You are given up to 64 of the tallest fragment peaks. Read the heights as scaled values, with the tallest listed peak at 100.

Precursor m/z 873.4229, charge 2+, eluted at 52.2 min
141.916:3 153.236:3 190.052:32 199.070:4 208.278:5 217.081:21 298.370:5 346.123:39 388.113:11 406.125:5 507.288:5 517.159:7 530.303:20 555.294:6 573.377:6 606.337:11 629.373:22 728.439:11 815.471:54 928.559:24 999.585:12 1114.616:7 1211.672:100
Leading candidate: (ac)-M(ox)SEEPDALSVVNQLR
Match probability: 99%
Calculated mass: 1744.8302 Da | Precursor error: +0.6 ppm | Matched intensity: 92% | Neutral mass: 1744.831 Da | Residues the ladder does not order: S2-E3, N12-R15
Fragment annotation: 1211.67 = y11, 815.47 = y7, 346.12 = SEE internal, 190.05 = b1, 928.56 = y8, 629.37 = y5, 217.08 = SE internal, 530.30 = y4, 999.59 = y9, 388.11 = b3-H2O, 606.34 = y11^2, 728.44 = y6, 1114.62 = y10, 517.16 = b4-H2O, 406.13 = b3, 199.07 = SE-H2O internal

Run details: Material from Homo sapiens was analysed. Fragmentation used: HCD.